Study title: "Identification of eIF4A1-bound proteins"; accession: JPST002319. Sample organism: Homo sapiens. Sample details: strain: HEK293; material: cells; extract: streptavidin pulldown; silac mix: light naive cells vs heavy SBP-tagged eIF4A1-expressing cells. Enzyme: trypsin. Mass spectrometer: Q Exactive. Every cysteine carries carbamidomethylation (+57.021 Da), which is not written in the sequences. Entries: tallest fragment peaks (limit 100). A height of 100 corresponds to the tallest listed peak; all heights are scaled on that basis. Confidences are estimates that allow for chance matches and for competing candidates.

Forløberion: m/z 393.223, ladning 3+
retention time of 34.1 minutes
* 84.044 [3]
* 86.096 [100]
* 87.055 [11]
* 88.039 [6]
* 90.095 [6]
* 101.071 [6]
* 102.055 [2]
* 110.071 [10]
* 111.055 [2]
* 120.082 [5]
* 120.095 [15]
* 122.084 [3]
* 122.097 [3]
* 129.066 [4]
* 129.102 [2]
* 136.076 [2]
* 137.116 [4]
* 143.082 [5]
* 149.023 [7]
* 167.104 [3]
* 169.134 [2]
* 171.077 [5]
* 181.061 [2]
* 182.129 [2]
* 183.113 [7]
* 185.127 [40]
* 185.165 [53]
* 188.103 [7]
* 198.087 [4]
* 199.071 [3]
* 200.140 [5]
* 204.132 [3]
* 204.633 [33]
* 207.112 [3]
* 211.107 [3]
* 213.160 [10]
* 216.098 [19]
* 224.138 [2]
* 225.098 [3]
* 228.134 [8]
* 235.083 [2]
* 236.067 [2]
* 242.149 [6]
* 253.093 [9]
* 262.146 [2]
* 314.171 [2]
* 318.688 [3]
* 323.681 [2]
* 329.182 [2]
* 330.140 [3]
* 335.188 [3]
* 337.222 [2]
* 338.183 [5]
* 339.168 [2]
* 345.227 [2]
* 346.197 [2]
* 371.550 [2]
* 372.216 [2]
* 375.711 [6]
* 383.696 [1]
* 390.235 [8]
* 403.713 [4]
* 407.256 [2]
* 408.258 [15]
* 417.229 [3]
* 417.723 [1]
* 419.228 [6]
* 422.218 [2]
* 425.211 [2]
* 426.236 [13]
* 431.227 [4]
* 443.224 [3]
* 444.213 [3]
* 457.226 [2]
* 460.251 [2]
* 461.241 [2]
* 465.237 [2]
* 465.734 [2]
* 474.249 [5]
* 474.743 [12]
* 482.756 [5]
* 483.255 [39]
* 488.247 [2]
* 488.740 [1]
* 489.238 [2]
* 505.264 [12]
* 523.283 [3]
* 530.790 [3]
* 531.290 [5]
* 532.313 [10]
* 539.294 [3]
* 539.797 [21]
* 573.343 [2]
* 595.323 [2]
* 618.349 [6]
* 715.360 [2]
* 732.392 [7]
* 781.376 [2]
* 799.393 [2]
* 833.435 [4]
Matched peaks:
  86.096 Imm-L/I
  87.055 Imm-N
  88.039 Imm-D
  185.127 y1
  185.165 a2
  188.103 NT-28 internal
  198.087 NT-18 internal
  200.140 LN-28 internal
  204.633 y3(2+)
  213.160 b2
  216.098 NT internal
  224.138 GR(+10) internal
  228.134 LN internal
  262.146 y4(2+)
  318.688 y5(2+)
  329.182 LNT internal
  330.140 NTN internal
  339.168 DGR(+10) internal
  375.711 y6(2+)
  408.258 y3
  417.229 y7-18(2+)
  417.723 y7-17(2+)
  426.236 y7(2+)
  443.224 LNTN internal
  474.249 y8-18(2+)
  474.743 y8-17(2+)
  483.255 y8(2+)
  523.283 y4
  530.790 y9-18(2+)
  539.797 y9(2+)
Call: VLNTNIDGR(+10)R(+10)
ID confidence: 0.99
Intensity explained: 62% | Bonds covered: 8 of 9 | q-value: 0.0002 | Protein: Small ribosomal subunit protein uS13 (RPS18, P62269) | Location: 15-24 | Stretches of unproven order: G8-R9